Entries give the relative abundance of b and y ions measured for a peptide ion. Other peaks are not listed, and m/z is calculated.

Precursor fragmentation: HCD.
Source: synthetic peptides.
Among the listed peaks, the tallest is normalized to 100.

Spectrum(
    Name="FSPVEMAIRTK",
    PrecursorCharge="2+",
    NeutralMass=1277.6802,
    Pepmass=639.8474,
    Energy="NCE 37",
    data=[(147.113, 7, "y1"), (235.108, 8, "b2"), (248.160, 3, "y2"), (404.262, 7, "y3"), (424.737, 2, "y7 2+"), (474.271, 5, "y8 2+"), (517.346, 11, "y4"), (522.797, 27, "y9 2+"), (566.313, 5, "y10 2+"), (588.383, 23, "y5"), (719.423, 43, "y6"), (848.466, 100, "y7"), (947.534, 37, "y8"), (1044.587, 31, "y9"), (1131.619, 3, "y10")]
)

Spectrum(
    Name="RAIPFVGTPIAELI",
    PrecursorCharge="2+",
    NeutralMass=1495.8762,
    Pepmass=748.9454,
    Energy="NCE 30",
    data=[(132.102, 15, "y1"), (245.186, 41, "y2"), (341.230, 38, "b3"), (421.748, 13, "b8 2+"), (470.274, 13, "b9 2+"), (526.816, 27, "b10 2+"), (562.335, 18, "b11 2+"), (585.351, 10, "b5"), (626.856, 12, "b12 2+"), (655.403, 18, "y6"), (683.398, 9, "b13 2+"), (684.419, 32, "b6"), (741.441, 10, "b7"), (842.488, 100, "b8"), (1052.625, 35, "b10"), (1123.662, 24, "b11"), (1252.705, 99, "b12")]
)

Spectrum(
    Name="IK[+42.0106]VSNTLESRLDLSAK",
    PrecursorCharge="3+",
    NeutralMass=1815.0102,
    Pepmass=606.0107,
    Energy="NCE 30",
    data=[(147.113, 4, "y1"), (218.150, 3, "y2"), (284.197, 24, "b2"), (305.182, 3, "y3"), (383.265, 4, "b3"), (418.266, 7, "y4"), (445.259, 3, "y8 2+"), (566.322, 1, "y10 2+"), (616.846, 2, "y11 2+"), (673.867, 6, "y12 2+"), (699.883, 1, "b12 2+"), (717.383, 42, "y13 2+"), (766.918, 100, "y14 2+"), (851.970, 28, "y15 2+"), (889.510, 2, "y8"), (1018.553, 2, "y9"), (1131.637, 1, "y10")]
)

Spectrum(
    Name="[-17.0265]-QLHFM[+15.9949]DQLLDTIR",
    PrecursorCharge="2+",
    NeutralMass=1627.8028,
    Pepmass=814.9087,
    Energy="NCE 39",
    data=[(175.119, 22, "y1"), (225.123, 1, "b2"), (288.203, 5, "y2"), (362.182, 100, "b3"), (389.251, 40, "y3"), (504.278, 11, "y4"), (509.251, 17, "b4"), (617.362, 10, "y5"), (656.286, 3, "b5"), (702.851, 1, "y11 2+"), (730.446, 9, "y6"), (771.313, 3, "b6"), (858.504, 19, "y7"), (899.372, 4, "b7"), (973.531, 16, "y8"), (1120.567, 2, "y9"), (1267.635, 2, "y10")]
)

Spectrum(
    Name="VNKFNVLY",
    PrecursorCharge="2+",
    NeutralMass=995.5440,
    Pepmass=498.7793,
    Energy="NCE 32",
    data=[(182.081, 100, "y1"), (214.119, 10, "b2"), (295.165, 21, "y2"), (302.166, 6, "b5 2+"), (342.214, 7, "b3"), (351.700, 6, "b6 2+"), (489.282, 20, "b4"), (603.325, 39, "b5"), (702.393, 66, "b6"), (783.440, 6, "y6"), (815.477, 9, "b7"), (897.483, 11, "y7")]
)

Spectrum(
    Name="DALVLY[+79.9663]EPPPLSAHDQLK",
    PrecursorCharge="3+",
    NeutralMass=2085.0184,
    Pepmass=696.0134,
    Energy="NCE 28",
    data=[(147.113, 4, "y1"), (187.071, 16, "b2"), (300.155, 50, "b3"), (388.255, 2, "y3"), (399.224, 14, "b4"), (503.282, 2, "y4"), (504.777, 7, "y9 2+"), (512.308, 2, "b5"), (553.304, 18, "y10 2+"), (601.830, 100, "y11 2+"), (640.341, 4, "y5"), (666.351, 4, "y12 2+"), (711.378, 4, "y6"), (755.338, 2, "b6"), (787.866, 16, "y13 2+"), (798.410, 8, "y7"), (844.408, 35, "y14 2+"), (884.380, 2, "b7"), (893.942, 13, "y15 2+"), (911.495, 4, "y8"), (1008.547, 16, "y9"), (1105.600, 19, "y10"), (1202.653, 39, "y11"), (1331.695, 2, "y12")]
)

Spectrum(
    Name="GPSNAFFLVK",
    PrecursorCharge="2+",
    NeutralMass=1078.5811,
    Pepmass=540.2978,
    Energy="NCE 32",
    data=[(147.113, 59, "y1"), (155.081, 73, "b2"), (242.114, 26, "b3"), (246.181, 45, "y2"), (356.156, 18, "b4"), (359.265, 33, "y3"), (427.194, 10, "b5"), (506.334, 43, "y4"), (511.787, 50, "y9 2+"), (574.262, 3, "b6"), (653.402, 80, "y5"), (721.330, 4, "b7"), (724.439, 82, "y6"), (834.414, 4, "b8"), (838.482, 58, "y7"), (925.514, 100, "y8"), (933.483, 2, "b9")]
)

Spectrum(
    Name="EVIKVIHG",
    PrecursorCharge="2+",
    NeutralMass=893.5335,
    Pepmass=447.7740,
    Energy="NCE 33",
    data=[(213.098, 100, "y2"), (229.118, 30, "b2"), (277.176, 3, "y5 2+"), (326.182, 32, "y3"), (333.719, 17, "y6 2+"), (341.729, 5, "b6 2+"), (342.202, 4, "b3"), (383.253, 6, "y7 2+"), (425.251, 27, "y4"), (553.346, 49, "y5"), (569.366, 10, "b5"), (666.430, 27, "y6"), (682.450, 4, "b6")]
)

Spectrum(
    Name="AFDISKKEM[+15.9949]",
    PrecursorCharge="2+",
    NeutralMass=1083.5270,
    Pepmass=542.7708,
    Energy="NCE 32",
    data=[(166.053, 46, "y1"), (219.113, 46, "b2"), (295.096, 4, "y2"), (319.663, 4, "y5 2+"), (334.140, 84, "b3"), (376.205, 19, "y6 2+"), (423.191, 33, "y3"), (433.718, 35, "y7 2+"), (447.224, 2, "b4"), (507.252, 45, "y8 2+"), (534.256, 100, "b5"), (551.286, 23, "y4"), (638.318, 87, "y5"), (751.402, 34, "y6"), (866.429, 64, "y7"), (919.488, 12, "b8"), (1013.497, 3, "y8")]
)

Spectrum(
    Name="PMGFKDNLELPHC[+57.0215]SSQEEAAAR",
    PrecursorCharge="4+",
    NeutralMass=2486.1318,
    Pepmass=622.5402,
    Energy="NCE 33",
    data=[(175.119, 30, "y1"), (194.619, 3, "y4 2+"), (229.101, 26, "b2"), (246.156, 21, "y2"), (286.122, 12, "b3"), (317.193, 42, "y3"), (338.660, 5, "b6 2+"), (388.230, 100, "y4"), (395.681, 1, "b7 2+"), (433.190, 12, "b4"), (452.223, 8, "b8 2+"), (460.564, 3, "b12 3+"), (513.908, 5, "b13 3+"), (516.745, 10, "b9 2+"), (517.273, 80, "y5"), (542.918, 3, "b14 3+"), (554.738, 3, "y10 2+"), (561.285, 6, "b5"), (571.929, 5, "b15 3+"), (573.287, 13, "b10 2+"), (614.615, 4, "b16 3+"), (621.813, 4, "b11 2+"), (623.267, 45, "y11 2+"), (646.315, 77, "y6"), (657.629, 3, "b17 3+"), (671.794, 89, "y12 2+"), (685.657, 14, "y18 3+"), (690.342, 12, "b12 2+"), (728.336, 16, "y13 2+"), (748.002, 15, "b20 3+"), (753.687, 17, "y20 3+"), (770.358, 9, "b13 2+"), (774.374, 19, "y7"), (790.355, 10, "b7"), (792.857, 15, "y14 2+"), (797.367, 34, "y21 3+"), (813.874, 4, "b14 2+"), (849.399, 13, "y15 2+"), (857.390, 13, "b15 2+"), (861.406, 28, "y8"), (903.439, 8, "b8"), (906.421, 11, "y16 2+"), (921.419, 15, "b16 2+"), (948.438, 51, "y9"), (963.934, 18, "y17 2+"), (985.940, 9, "b17 2+"), (1027.982, 5, "y18 2+"), (1032.482, 14, "b9"), (1108.469, 44, "y10"), (1145.566, 18, "b10"), (1245.528, 8, "y11"), (1342.580, 20, "y12")]
)